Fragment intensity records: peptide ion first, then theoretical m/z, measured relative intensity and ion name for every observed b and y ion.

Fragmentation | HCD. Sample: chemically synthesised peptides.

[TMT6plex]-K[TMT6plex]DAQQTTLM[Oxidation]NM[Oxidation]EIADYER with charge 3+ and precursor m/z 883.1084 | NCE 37
175.119 444 y1
294.218 62 b1²⁺
304.162 86 y2
351.731 999 b2²⁺
387.250 111 b3²⁺
451.279 407 b4²⁺
467.225 888 y3
515.308 691 b5²⁺
565.832 567 b6²⁺
582.252 136 y4
616.356 715 b7²⁺
653.289 321 y5
672.898 358 b8²⁺
702.455 173 b2
746.416 173 b9²⁺
766.373 234 y6
803.437 74 b10²⁺
895.416 160 y7
901.551 185 b4
1029.609 148 b5
1156.494 74 y9

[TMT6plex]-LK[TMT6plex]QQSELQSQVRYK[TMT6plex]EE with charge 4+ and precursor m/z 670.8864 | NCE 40
148.060 100 y1
343.254 266 b1
350.760 266 b2²⁺
414.789 266 b3²⁺
478.818 366 b4²⁺
522.334 300 b5²⁺
526.801 67 y6²⁺
586.856 999 b6²⁺
590.830 67 y7²⁺
628.707 100 b12³⁺
634.361 466 y3
643.398 400 b7²⁺
698.375 67 y9²⁺
707.427 300 b8²⁺
750.943 133 b9²⁺
754.917 266 y10²⁺
780.097 133 y15³⁺
797.424 333 y4
814.972 100 b10²⁺
819.438 100 y11²⁺
862.954 133 y12²⁺
926.984 100 y13²⁺
991.013 100 y14²⁺

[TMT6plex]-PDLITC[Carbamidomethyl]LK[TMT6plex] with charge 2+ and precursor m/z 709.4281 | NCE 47
327.223 10 b1
376.276 220 y1
442.250 999 b2
489.360 80 y2
555.334 290 b3
649.390 70 y3
668.418 90 b4
750.438 90 y4
769.466 30 b5
863.522 20 y5
929.496 20 b6
976.606 10 y6

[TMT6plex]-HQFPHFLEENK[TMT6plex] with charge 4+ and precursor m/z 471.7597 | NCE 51
184.118 70 b1²⁺
248.147 450 b2²⁺
321.682 300 b3²⁺
367.229 769 b1
370.208 50 b4²⁺
376.276 370 y1
438.738 110 b5²⁺
490.319 130 y2
495.288 999 b2
619.361 20 y3
642.356 809 b3
739.409 20 b4
876.468 20 b5

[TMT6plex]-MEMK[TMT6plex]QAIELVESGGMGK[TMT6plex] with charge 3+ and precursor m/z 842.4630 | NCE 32
361.211 60 b1
376.276 180 y1
433.297 230 y2
489.779 50 b4²⁺
490.253 80 b2
553.807 190 y9²⁺
564.338 90 y3
589.327 420 b6²⁺
621.359 130 y4
645.869 330 b7²⁺
678.381 270 y5
710.389 999 y12²⁺
765.413 420 y6
766.933 609 b9²⁺
816.467 300 b10²⁺
880.988 230 b11²⁺
894.455 440 y7
924.504 80 b12²⁺
953.015 50 b13²⁺
978.552 20 b4
981.526 60 b14²⁺
993.524 250 y8
1018.568 30 y15²⁺
1047.046 20 b15²⁺
1075.557 20 b16²⁺
1106.610 180 y9
1177.647 80 b6
1235.650 120 y10
1290.731 50 b7
1348.734 40 y11
1419.774 80 y12
1532.858 40 b9
1547.830 10 y13
1631.927 10 b10

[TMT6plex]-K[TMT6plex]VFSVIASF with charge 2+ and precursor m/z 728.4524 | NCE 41
166.086 260 y1
253.118 130 y2
460.802 999 b4²⁺
510.336 599 b5²⁺
566.878 220 b6²⁺
587.428 120 b1
602.397 70 b7²⁺
686.497 70 b2
833.565 120 b3
920.597 270 b4
1019.665 180 b5
1132.749 40 b6

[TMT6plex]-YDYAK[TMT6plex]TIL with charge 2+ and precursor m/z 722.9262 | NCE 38
245.186 20 y2
393.234 290 b1
508.260 999 b2
550.313 370 b5²⁺
600.837 659 b6²⁺
657.379 410 b7²⁺
671.324 240 b3
703.492 160 y4
742.361 290 b4
774.529 140 y5
937.592 290 y6
1052.619 160 y7

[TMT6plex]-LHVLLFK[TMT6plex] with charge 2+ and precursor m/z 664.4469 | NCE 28
343.254 989 b1
376.276 370 y1
480.313 739 b2
493.323 300 y6²⁺
523.344 599 y2
579.382 839 b3
636.428 519 y3
692.466 529 b4
749.512 999 y4
805.550 500 b5
848.581 470 y5
952.618 160 b6
985.640 769 y6

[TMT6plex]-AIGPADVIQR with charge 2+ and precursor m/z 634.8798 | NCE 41
175.119 579 y1
301.207 869 b1
303.178 110 y2
414.291 390 b2
416.262 90 y3
471.313 360 b3
515.330 849 y4
568.366 10 b4
630.357 60 y5
639.403 90 b5
701.394 20 y6
754.430 999 b6
798.447 100 y7
853.498 230 b7
855.468 260 y8
966.582 50 b8
968.552 150 y9